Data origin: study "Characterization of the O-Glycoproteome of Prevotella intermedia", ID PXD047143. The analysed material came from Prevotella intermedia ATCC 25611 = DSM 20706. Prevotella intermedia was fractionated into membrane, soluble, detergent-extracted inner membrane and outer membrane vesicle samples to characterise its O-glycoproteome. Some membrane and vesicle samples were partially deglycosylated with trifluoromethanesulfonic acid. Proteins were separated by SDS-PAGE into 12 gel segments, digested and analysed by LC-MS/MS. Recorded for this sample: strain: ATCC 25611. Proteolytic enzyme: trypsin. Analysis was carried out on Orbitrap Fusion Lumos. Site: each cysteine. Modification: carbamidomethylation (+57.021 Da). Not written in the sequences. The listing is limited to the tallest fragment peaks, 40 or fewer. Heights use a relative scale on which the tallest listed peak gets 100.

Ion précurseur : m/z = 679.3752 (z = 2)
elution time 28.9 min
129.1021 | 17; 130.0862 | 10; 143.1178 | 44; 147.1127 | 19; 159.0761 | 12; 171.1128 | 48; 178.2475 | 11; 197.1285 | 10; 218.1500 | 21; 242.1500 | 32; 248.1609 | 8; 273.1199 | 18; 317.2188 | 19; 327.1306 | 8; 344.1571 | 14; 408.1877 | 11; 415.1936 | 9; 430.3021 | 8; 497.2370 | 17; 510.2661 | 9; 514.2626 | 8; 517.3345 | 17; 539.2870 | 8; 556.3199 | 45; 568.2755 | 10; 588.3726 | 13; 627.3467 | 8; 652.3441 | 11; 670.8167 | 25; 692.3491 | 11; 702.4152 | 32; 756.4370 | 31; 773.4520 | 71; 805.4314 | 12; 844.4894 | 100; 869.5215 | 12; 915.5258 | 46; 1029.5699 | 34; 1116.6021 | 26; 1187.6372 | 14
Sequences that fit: {"GIASNAAANASIVAK": "99%"}
Chemical formula: C57H100N18O20
Calculated mass: 1356.7361 Da
Precursor mass error: -0.2 ppm
Backbone bonds with an ion: 13 of 14
Source protein: DNA-directed RNA polymerase subunit beta' (rpoC, A0A2G9IHY2)
Species: Prevotella intermedia
Measured neutral mass: 1356.736 Da
Termini: one end was not made by the enzyme
Stretches of unproven order: G1-I2
Fragment ions: y1-H2O = 129.10, y1-NH3 = 130.09, a2 = 143.12, y1 = 147.11, AS internal = 159.08, b2 = 171.11, y2 = 218.15, b3 = 242.15, ASN internal = 273.12, y3 = 317.22, ASNA internal = 344.16, y4 = 430.30, b6-NH3 = 497.24, b6 = 514.26, y5 = 517.33, b7-NH3 = 568.28, y6 = 588.37, y7 = 702.42, y8 = 773.45, y9 = 844.49, y10 = 915.53, y11 = 1029.57, y12 = 1116.60, y13 = 1187.64